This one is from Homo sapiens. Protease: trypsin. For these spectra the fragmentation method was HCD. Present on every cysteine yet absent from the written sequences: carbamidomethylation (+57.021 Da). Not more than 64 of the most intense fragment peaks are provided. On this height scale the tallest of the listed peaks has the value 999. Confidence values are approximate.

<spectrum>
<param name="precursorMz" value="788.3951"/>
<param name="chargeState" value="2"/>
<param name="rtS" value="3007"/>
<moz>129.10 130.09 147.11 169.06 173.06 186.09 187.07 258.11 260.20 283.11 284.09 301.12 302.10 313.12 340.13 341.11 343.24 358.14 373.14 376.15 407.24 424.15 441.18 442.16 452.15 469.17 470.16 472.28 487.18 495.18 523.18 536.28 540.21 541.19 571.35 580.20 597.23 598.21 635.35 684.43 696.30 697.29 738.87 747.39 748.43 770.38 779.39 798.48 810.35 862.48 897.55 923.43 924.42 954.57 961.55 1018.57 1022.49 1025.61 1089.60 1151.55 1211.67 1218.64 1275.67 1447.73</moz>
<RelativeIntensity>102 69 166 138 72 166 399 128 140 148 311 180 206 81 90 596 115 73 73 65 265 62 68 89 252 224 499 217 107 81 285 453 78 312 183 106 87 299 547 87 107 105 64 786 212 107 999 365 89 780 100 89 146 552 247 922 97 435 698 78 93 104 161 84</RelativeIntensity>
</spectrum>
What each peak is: 147.11 (y1) | 260.20 (y2) | 407.24 (y3) | 536.28 (y4) | 635.35 (y5) | 748.43 (y6) | 862.48 (y7) | 961.55 (y8) | 1018.57 (y9) | 1089.60 (y10) | 1218.64 (y11) | 1275.67 (y12) | 1447.73 (y14) | 186.09 (b2) | 301.12 (b3) | 358.14 (b4) | 487.18 (b5) | 129.10 (y1-H2O) | 130.09 (y1-NH3) | 343.24 (y3-CH4SO) | 472.28 (y4-CH4SO) | 571.35 (y5-CH4SO) | 684.43 (y6-CH4SO) | 798.48 (y7-CH4SO) | 897.55 (y8-CH4SO) | 954.57 (y9-CH4SO) | 1025.61 (y10-CH4SO) | 1211.67 (y12-CH4SO) | 169.06 (b2-NH3) | 283.11 (b3-H2O) | 284.09 (b3-NH3) | 340.13 (b4-H2O) | 341.11 (b4-NH3) | 469.17 (b5-H2O) | 470.16 (b5-NH3) | 540.21 (b6-H2O) | 541.19 (b6-NH3) | 597.23 (b7-H2O) | 598.21 (b7-NH3) | 696.30 (b8-H2O) | 697.29 (b8-NH3) | 810.35 (b9-H2O) | 923.43 (b10-H2O) | 924.42 (b10-NH3) | 1022.49 (b11-H2O) | 1151.55 (b12-H2O) | 779.39 (precursor-H2O++) | 173.06 (internal-GD) | 187.07 (internal-GE) | 258.11 (internal-GEA) | 302.10 (internal-DGE) | 373.14 (internal-DGEA) | 376.15 (internal-VEM(+15.99))
Putative IDs:
  QGDGEAGVNIVEM(+15.99)LK: 99%
Mods: oxidation on M13 | Mass error: +9.3 ppm | Bond coverage: 14 of 14 | Order not fixed by the main ion series: none